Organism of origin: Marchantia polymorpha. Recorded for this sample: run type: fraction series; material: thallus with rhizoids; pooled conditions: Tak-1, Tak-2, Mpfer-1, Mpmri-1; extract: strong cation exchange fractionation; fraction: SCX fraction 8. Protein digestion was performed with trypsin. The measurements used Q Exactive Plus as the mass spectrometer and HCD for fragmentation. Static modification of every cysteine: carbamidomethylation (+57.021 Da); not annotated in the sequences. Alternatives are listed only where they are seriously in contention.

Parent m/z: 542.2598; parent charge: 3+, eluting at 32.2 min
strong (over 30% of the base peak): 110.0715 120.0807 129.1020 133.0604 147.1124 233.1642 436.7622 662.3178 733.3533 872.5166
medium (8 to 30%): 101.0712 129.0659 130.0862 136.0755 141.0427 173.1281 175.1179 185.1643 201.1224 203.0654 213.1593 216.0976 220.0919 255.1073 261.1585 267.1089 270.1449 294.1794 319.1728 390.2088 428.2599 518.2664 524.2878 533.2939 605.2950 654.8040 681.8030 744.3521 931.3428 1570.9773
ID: IFGSSQGSQAGSQAGSR - 99%
Chemical formula: C65H105N23O26; Theoretical neutral mass: 1623.7601 Da; Error: -1.6 ppm; Cleavages seen: 8 of 16; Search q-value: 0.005; Precursor neutral mass: 1623.758 Da; Residues the ladder does not order: I1-F2, G3-Q9, G15-S16
Fragment annotation: y7 (662.3178), a2 (233.1642), immonium F (120.0807), y8 (733.3533), immonium Q (101.0712), y4 (390.2088), y1 (175.1179), y6 (605.2950), y3 (319.1728), b2 (261.1585), y5 (518.2664), int. AGS (216.0976)